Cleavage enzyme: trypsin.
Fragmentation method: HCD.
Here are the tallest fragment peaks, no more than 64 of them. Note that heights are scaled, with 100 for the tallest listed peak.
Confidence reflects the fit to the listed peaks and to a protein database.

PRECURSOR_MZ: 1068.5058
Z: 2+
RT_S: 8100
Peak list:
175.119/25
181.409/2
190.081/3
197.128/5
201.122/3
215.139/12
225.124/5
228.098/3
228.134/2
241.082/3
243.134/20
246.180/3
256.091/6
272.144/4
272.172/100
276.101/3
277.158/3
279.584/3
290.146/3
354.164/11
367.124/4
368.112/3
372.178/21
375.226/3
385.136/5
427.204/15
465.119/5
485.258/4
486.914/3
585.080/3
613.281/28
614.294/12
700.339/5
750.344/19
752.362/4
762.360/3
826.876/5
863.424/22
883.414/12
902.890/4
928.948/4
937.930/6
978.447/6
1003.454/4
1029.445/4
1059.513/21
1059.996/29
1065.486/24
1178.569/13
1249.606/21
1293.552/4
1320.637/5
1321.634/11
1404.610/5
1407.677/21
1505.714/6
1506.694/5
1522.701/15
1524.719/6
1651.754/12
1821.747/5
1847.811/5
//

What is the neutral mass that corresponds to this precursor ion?
2134.997 Da. Working: subtract the proton mass 1.00728 from the m/z, then multiply by 2.

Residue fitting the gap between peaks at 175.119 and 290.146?
The gap amounts to 115.027; the matching residue is aspartate (D) at residue mass 115.027.

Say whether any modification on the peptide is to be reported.
Negative.

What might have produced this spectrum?
ELELEDSAALSDLHWHDR (99%)

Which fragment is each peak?
* 175.119 = y1
* 201.122 = int(LS)
* 215.139 = a2
* 225.124 = b2-H2O
* 243.134 = b2
* 290.146 = y2
* 354.164 = b3-H2O
* 372.178 = b3
* 427.204 = y3
* 485.258 = b4
* 613.281 = y4
* 614.294 = b5
* 750.344 = y5
* 762.360 = b14 2+
* 863.424 = y6
* 978.447 = y7
* 1059.513 = prec-H2O 2+
* 1059.996 = prec-NH3 2+
* 1065.486 = y8
* 1178.569 = y9
* 1249.606 = y10
* 1320.637 = y11
* 1407.677 = y12
* 1505.714 = b14-H2O
* 1522.701 = y13
* 1651.754 = y14

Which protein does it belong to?
Nesprin-1 (SYNE1, Q8NF91), residues 8226 to 8243.

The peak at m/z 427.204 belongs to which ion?
m/z 427.204, ion y3, the last 3 residues (HDR), charge 1+.